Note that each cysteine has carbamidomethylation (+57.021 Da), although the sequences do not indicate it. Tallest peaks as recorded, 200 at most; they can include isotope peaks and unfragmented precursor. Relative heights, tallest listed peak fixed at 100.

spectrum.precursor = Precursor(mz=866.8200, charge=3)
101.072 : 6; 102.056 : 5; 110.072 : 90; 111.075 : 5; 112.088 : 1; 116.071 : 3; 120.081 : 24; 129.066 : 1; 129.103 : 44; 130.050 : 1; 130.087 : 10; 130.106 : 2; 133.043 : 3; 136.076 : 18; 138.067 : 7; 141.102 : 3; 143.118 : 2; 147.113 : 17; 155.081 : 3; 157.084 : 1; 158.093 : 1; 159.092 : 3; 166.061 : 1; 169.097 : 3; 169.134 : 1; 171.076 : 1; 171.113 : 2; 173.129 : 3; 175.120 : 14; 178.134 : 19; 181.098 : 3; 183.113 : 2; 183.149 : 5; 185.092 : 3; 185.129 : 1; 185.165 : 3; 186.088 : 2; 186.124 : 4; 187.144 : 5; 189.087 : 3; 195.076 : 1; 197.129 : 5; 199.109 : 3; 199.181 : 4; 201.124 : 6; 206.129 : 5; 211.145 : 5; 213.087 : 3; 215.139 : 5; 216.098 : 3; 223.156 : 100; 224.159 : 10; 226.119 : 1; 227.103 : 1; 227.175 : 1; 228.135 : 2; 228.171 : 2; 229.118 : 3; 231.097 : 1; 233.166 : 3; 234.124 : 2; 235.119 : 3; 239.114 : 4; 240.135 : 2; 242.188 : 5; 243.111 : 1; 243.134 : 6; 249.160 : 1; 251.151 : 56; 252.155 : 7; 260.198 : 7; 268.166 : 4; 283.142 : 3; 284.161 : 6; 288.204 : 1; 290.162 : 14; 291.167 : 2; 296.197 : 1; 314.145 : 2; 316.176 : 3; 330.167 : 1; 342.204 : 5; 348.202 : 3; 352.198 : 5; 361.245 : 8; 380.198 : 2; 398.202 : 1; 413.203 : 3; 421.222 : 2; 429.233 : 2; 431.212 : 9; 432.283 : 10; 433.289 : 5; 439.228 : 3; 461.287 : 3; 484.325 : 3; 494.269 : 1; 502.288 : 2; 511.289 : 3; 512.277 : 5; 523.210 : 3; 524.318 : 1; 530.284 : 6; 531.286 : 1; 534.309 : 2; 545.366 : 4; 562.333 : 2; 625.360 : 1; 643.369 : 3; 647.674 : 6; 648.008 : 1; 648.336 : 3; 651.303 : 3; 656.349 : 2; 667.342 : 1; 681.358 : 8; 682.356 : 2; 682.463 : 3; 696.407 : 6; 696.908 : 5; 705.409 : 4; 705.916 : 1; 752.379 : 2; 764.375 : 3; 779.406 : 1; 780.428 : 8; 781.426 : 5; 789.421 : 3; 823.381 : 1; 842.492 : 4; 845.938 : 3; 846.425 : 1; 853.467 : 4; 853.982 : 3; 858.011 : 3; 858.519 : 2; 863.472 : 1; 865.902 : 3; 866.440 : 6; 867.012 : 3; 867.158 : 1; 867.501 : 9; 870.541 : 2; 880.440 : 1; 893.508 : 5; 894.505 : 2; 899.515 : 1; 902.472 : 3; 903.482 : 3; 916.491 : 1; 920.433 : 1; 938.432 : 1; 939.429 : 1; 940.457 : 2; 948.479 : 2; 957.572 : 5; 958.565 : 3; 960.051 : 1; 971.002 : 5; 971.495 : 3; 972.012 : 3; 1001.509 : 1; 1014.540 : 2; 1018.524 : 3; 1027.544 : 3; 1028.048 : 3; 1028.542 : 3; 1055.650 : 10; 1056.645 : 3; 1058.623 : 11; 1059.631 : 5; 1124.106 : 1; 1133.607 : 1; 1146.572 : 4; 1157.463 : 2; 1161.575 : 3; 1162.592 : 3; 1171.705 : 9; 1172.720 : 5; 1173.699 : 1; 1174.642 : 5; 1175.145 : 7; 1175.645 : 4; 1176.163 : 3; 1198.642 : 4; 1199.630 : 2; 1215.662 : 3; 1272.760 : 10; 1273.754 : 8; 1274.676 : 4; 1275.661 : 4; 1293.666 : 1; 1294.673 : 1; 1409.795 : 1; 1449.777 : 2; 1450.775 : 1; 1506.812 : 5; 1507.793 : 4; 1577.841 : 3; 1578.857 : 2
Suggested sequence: HITSLEVIKAGPHCPTAQLIATLK, very strong, 99%
Bonds covered: 17 of 23 | Order taken from the database: H1-I2, L5-E6, P12-H13, P15-Q18
Labelled peaks:
  101.072 immonium Q
  102.056 immonium E
  110.072 immonium H
  111.075 immonium H M+1
  129.066 AG internal
  129.103 y_1-H2O
  130.087 y_1-NH3
  130.106 y_1-H2O M+1
  133.043 immonium C(cam)
  147.113 y_1
  155.081 GP internal
  171.076 TS-H2O internal
  171.113 PT-CO internal
  173.129 SL-CO internal
  181.098 PT-H2O internal
  183.113 SL-H2O internal
  185.129 IA internal
  187.144 IT-CO internal
  189.087 TS internal
  197.129 IT-H2O internal
  199.109 PT internal
  199.181 LI-CO internal
  201.124 SL internal
  215.139 IT internal
  223.156 a_2
  224.159 a_2 M+1
  226.119 AGP internal
  227.175 LI internal
  229.118 EV internal
  235.119 PH internal
  242.188 y_2-H2O
  243.134 LE internal
  251.151 b_2
  252.155 b_2 M+1
  260.198 y_2
  330.167 SLE internal
  342.204 LEV internal
  352.198 b_3
  361.245 y_3
  398.202 PTAQ internal
  421.222 b_4-H2O
  429.233 SLEV internal
  431.212 TSLE internal
  432.283 y_4
  433.289 y_4 M+1
  439.228 b_4
  511.289 PTAQL internal
  534.309 b_5-H2O
  545.366 y_5
  681.358 b_6
  682.356 b_6 M+1
  780.428 b_7
  781.426 b_7 M+1
  789.421 y_15^2
  853.467 y_16^2
  893.508 b_8
  894.505 b_8 M+1
  971.002 b_18^2
  971.495 b_18^2 M+1
  1018.524 b_19-H2O^2
  1027.544 b_19^2
  1028.048 b_19^2 M+1
  1028.542 b_19^2 M+2
  1055.650 y_10
  1056.645 y_10 M+1
  1174.642 y_22^2
  1175.145 y_22^2 M+1
  1175.645 y_22^2 M+2
  1198.642 y_11-NH3
  1215.662 y_11
  1449.777 y_13
  1450.775 y_13 M+1
  1506.812 y_14
  1577.841 y_15
  1578.857 y_15 M+1

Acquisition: Sample source (organism): Homo sapiens. Recorded for this sample: material: peripheral blood mononuclear cells; treatment: inflammatory stimulation plus dexamethasone; extract: nuclear proteins; method: Q Exactive LC-MS/MS. enzyme=trypsin. Precursors were fragmented using HCD.